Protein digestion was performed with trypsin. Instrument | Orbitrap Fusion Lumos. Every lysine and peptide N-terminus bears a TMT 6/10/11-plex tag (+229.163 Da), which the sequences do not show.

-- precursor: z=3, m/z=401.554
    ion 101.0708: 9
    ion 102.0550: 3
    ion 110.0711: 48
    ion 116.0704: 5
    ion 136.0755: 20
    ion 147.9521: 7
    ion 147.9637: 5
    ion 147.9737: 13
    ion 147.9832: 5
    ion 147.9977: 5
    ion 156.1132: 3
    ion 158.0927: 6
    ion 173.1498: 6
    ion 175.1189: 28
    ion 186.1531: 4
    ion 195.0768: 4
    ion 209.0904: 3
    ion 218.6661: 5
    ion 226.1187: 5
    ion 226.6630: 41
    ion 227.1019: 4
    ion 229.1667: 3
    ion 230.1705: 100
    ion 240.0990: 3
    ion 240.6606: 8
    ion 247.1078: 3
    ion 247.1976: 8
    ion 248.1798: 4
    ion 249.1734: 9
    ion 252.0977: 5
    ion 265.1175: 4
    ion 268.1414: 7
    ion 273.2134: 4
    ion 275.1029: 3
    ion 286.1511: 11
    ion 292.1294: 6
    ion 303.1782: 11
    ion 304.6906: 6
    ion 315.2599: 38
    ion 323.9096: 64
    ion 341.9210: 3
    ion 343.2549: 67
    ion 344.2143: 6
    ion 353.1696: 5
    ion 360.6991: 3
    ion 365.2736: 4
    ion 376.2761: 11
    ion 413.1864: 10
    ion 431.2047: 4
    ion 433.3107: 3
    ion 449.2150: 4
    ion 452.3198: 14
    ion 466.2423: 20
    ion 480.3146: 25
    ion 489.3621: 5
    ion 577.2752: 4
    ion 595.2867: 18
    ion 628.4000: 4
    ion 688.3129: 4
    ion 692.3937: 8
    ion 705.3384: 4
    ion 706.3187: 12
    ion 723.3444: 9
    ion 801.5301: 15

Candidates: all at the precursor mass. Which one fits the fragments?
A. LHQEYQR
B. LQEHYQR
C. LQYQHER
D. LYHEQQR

A: LHQEYQR. Per candidate, the matched b and y ions number 9 for A, 4 for B, 2 for C and 3 for D.

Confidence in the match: 99%
Ion assignments:
  230.17 intact tag
  343.25 b(1)+
  110.07 immonium H
  315.26 a(1)+
  175.12 y(1)+
  480.31 b(2)+
  136.08 immonium Y
  466.24 y(3)+
  595.29 y(4)+
  452.32 a(2)+
  706.32 y(5)-NH3+
  303.18 y(2)+
  286.15 y(2)-NH3+
  101.07 immonium Q
  723.34 y(5)+
  240.66 b(2)++
  304.69 b(3)++
  158.09 y(1)-NH3+
  292.13 internal YQ
  353.17 y(5)-H2O++
  449.22 y(3)-NH3+
  577.28 y(4)-H2O+
  705.34 y(5)-H2O+
  102.06 immonium E
  360.70 b(4)-NH3++